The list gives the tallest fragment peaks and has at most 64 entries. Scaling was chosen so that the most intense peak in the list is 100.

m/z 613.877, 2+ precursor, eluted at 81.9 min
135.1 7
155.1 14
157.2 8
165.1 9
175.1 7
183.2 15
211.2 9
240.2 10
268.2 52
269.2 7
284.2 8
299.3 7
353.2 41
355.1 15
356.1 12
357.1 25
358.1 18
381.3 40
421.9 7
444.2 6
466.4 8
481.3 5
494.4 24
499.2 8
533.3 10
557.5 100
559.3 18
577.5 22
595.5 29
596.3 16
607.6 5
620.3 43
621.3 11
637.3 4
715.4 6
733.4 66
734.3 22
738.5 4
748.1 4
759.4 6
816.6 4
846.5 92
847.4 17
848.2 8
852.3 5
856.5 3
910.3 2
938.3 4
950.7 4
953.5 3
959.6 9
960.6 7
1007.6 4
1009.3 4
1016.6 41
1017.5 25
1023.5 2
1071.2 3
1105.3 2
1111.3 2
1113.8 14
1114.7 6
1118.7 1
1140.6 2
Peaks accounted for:
y11^2: 557.5
y8: 846.5
y7: 733.4
b3: 268.2
y6: 620.3
y10: 1016.6
a4: 353.2
b4: 381.3
y10+i: 1017.5
b5: 494.4
y7+i: 734.3
y8+i: 847.4
a2: 183.2
y11: 1113.8
y6+i: 621.3
a3: 240.2
y5: 533.3
y9: 959.6
b2: 211.2
y1-H2O: 157.2
a5: 466.4
y1: 175.1
y9+i: 960.6
y11+i: 1114.7
y7-H2O: 715.4
b10: 953.5
Rank 1: IPGIIISSTAVR
Chance of being right: 99%
Lower-ranked matches: none
Monoisotopic mass: 1225.7394 Da
Bonds covered: 9 of 11
Protein match: DNA replication licensing factor MCM5 (mcm5, Q6NV07)
Neutral mass: 1225.739 Da
Residues whose order the peaks leave open: S8-A10

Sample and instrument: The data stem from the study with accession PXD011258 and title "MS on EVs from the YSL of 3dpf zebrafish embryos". Source species: Danio rerio. Conditions of this sample: material: extracellular vesicles. Peptides were generated by digestion with trypsin. Spectra were acquired by HCD fragmentation; the instrument was LTQ Orbitrap. Fragments were measured at unit resolution, so match them within 0.5 m/z.